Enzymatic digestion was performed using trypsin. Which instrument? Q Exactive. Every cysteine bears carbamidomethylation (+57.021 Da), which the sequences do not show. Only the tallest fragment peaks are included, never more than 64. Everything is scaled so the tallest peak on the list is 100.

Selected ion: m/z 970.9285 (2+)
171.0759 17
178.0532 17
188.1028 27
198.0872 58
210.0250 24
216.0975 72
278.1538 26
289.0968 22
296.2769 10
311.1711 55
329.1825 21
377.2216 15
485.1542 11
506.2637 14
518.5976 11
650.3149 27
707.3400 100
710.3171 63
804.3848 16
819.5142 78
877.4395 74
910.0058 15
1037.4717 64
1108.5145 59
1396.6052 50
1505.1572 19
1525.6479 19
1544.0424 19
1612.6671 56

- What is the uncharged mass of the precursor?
  First m/z − 1.00728, then × 2: 1939.842 Da.

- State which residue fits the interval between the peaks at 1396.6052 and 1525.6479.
  The difference is 129.0427, which corresponds to glutamate (E), residue mass 129.0426.

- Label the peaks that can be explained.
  [(278.15, "y2 +MK"), (377.22, "y3 +V"), (506.26, "y4 +E"), (650.31, "y6 +GS"), (707.34, "y7 +G"), (877.44, "y9 +GL"), (1037.47, "y10 +C"), (1108.51, "y11 +A"), (1396.61, "y13 +CQ"), (1525.65, "y14 +E"), (1612.67, "y15 +S"), (216.10, "b2 +NT"), (329.18, "b3 +I"), (198.09, "b2-H2O"), (311.17, "b3-H2O"), (188.10, "a2"), (289.10, "internal CQ")]

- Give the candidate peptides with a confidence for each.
  NTISECQACGLGGSEVMK
Match confidence: 99%

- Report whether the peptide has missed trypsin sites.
  Zero missed sites.